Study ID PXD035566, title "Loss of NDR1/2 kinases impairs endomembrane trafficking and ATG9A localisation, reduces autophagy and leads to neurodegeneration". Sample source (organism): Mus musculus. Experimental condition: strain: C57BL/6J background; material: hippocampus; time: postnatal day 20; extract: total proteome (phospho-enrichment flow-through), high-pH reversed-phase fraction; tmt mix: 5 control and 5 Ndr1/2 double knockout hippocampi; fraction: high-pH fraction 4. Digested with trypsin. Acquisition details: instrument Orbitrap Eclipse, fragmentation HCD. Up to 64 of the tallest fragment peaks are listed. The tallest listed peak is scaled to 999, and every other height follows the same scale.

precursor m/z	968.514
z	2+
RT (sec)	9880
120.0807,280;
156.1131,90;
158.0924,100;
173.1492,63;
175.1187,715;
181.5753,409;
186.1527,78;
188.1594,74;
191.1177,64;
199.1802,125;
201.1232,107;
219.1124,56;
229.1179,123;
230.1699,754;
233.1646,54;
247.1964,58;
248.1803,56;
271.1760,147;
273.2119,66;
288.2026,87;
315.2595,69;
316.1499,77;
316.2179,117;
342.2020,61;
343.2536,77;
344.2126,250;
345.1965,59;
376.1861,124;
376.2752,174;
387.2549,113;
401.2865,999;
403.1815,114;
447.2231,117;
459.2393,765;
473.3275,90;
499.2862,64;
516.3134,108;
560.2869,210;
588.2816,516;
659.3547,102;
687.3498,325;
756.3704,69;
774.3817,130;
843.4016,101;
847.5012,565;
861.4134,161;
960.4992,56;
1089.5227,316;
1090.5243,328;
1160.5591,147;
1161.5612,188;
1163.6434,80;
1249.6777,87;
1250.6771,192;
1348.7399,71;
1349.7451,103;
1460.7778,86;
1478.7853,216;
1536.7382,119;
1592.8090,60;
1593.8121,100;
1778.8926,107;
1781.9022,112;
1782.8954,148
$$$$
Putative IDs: {"[+229.1629]-NDEVSSLDAFLDLIR": "near certain"}
Modified residues: a TMT 6/10/11-plex tag on the N-terminus
Chemical formula: C82[13C]4H139N20[15N]O29
Monoisotopic mass: 1935.0152 Da
Share of listed intensity explained: 76%
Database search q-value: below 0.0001
Taxon: Mus musculus
Neutral mass: 1935.013 Da
Residues whose order the peaks leave open: L7-D8, F10-L11
Identified fragments:
ion	m/z
y1 +R	175.1187
y2 +I	288.2026
y3 +L	401.2865
y4 +D	516.3134
y7 +AFL	847.5012
y11	1249.6777
y12 +V	1348.7399
y14 +DE	1592.8090
b1 +[+229.1629]-N	344.2126
b2 +D	459.2393
b3 +E	588.2816
b4 +V	687.3498
b5 +S	774.3817
b6 +S	861.4134
b8 +LD	1089.5227
b9 +A	1160.5591
y1-NH3	158.0924
y2-NH3	271.1760
y4-NH3	499.2862
b5-H2O	756.3704
b6-H2O	843.4016
a1	316.2179
a3	560.2869
a4	659.3547
internal AF-CO	191.1177
internal SL	201.1232
internal AF	219.1124
internal EV	229.1179
internal EVS	316.1499
internal LDL	342.2020
internal FLD	376.1861
internal EVSS	403.1815
internal LDAF	447.2231
imm(F)	120.0807
intact tag	230.1699
b8 13C	1090.5243
b9 13C	1161.5612
y12 13C	1349.7451
y14 13C	1593.8121